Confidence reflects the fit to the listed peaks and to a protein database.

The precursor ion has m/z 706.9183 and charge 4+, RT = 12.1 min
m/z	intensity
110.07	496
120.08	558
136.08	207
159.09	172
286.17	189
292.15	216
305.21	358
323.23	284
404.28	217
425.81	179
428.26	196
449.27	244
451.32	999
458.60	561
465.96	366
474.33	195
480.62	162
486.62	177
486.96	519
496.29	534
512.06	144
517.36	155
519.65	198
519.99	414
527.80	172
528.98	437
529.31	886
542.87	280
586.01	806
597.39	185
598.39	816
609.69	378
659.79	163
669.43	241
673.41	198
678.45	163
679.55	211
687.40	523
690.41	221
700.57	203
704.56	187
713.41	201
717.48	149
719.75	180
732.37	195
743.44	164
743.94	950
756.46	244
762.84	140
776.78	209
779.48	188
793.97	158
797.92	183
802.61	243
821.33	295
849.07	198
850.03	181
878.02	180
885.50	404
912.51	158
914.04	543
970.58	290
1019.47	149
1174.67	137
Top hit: [+304.2071]-K[+304.2071]IPHEC[+57.0215]LVIGALESAFK[+304.2071]
P(correct): 99%
Runners-up: none in contention
Precursor mass error: -2.2 ppm | Matched intensity: 54% | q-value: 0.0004 | From protein: Protein phosphatase 1H (PPM1H, Q9ULR3) | Residues: 234-250 | Species: Homo sapiens | Neutral mass: 2823.644 Da | Residues the ladder does not order: K1-I2, E5-C6
Fragment annotation: {"y1": 451.32, "b7(2+)": 743.94, "b8(3+)": 529.31, "y2": 598.39, "b10(3+)": 586.01, "b6(3+)": 458.60, "F immonium": 120.08, "b11(2+)": 914.04, "b7(3+)": 496.29, "b6(2+)": 687.40, "H immonium": 110.07, "y5": 885.50, "b11(3+)": 609.69, "cleaved tag": 305.21, "b12(2+)": 970.58, "b4(2+)": 542.87, "y4": 756.46, "y3": 669.43, "b13(3+)": 690.41, "b3(2+)": 474.33, "b9(2+)": 850.03, "b2(2+)": 425.81}

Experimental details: The sample material stems from Homo sapiens. The sample: run type: fraction series; material: spinal cord tissue; extract: high-pH reversed-phase peptide fraction; fraction: 28. Protease: trypsin. How were the spectra acquired? On Orbitrap Astral, using HCD.